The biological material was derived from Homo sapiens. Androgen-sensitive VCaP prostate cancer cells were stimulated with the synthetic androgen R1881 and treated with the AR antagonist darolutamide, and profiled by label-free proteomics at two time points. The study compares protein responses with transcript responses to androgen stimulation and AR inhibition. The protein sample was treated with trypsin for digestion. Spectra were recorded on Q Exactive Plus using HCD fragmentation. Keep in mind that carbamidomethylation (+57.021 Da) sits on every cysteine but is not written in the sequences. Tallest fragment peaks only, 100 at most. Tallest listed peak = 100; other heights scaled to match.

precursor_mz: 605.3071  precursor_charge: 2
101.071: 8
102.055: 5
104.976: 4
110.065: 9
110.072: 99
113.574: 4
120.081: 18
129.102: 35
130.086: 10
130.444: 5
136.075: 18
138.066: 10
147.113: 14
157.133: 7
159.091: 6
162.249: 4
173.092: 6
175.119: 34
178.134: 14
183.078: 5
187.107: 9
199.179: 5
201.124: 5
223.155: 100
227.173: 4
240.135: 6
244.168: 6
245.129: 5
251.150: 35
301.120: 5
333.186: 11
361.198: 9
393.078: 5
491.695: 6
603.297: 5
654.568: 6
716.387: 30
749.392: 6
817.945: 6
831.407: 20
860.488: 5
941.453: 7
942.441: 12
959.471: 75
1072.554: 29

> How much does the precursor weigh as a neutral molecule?
M = (m/z − 1.00728) × 2 = 1208.600 Da.

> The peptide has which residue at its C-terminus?
R, that is, arginine.

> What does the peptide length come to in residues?
Residues: 9.

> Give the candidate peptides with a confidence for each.
HIQDLNWQR
Assignment confidence: 0.99

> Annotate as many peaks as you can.
175.119 -> y_1 +R; 603.297 -> y_4 +NWQ; 716.387 -> y_5 +L; 831.407 -> y_6 +D; 959.471 -> y_7 +Q; 1072.554 -> y_8 +I; 251.150 -> b_2 +HI; 941.453 -> y_7-H2O; 942.441 -> y_7-NH3; 361.198 -> b_3-H2O; 223.155 -> a_2; 101.071 -> immonium Q; 110.072 -> immonium H; 159.091 -> immonium W

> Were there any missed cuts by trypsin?
Missed sites: 0.

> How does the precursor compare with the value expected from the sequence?
Error in ppm: -4.5 (calculated m/z 605.3098).

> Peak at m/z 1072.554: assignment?
Peak at m/z 1072.554, assigned y_8: the last 8 residues (IQDLNWQR), charge 1+.

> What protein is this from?
Pre-mRNA-splicing factor SPF27 (BCAS2, O75934), residues 159 to 167.